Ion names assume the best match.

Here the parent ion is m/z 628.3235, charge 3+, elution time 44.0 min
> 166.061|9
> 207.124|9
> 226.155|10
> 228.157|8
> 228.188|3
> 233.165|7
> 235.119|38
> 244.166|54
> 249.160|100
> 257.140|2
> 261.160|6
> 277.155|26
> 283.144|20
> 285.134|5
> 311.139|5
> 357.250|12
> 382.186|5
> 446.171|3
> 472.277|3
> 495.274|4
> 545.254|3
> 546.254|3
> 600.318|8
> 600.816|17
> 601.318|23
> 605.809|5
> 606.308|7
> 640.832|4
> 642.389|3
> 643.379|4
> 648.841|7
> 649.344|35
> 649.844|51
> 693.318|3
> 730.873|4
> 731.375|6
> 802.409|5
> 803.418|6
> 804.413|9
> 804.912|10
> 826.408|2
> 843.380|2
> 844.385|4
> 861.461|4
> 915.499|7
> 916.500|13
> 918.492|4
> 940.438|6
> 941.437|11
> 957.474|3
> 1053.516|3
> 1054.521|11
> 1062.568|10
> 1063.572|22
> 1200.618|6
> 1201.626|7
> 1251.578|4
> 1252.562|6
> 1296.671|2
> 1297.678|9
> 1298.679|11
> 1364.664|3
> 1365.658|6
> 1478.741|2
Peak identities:
* 244.166 = y(2) +PK
* 357.250 = y(3) +L
* 472.277 = y(4) +D
* 642.389 = y(6) +GI
* 802.409 = y(7) +C(+57.02)
* 915.499 = y(8) +L
* 1062.568 = y(9) +F
* 600.318 = y(10) 2+ +H
* 1296.671 = y(11) +P
* 648.841 = y(11) 2+
* 277.155 = b(2) +YL
* 226.155 = y(2)-H2O
* 249.160 = a(2)
* 382.186 = internal PHF
* 446.171 = internal C(+57.02)GID
* 495.274 = internal PHFL
* 545.254 = internal FYPH
Sequences that fit: {"YLFYPHFLC(+57.02)GIDLPK": "99%"}
Modified residues: carbamidomethylation on C9
Formula: C93H131N19O21S
Calculated monoisotopic mass: 1881.9488 Da
Mass error: -0.0 ppm
Backbone bonds with an ion: 10 of 14
Precursor neutral mass: 1881.949 Da
Residues the ladder does not order: Y1-L2, F3-Y4, G10-I11, P14-K15

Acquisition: Species: Equus caballus. Experimental condition: material: spermatozoa (semen pellet). Enzymatic digestion was performed using trypsin. Acquisition details: instrument Q Exactive HF, fragmentation HCD.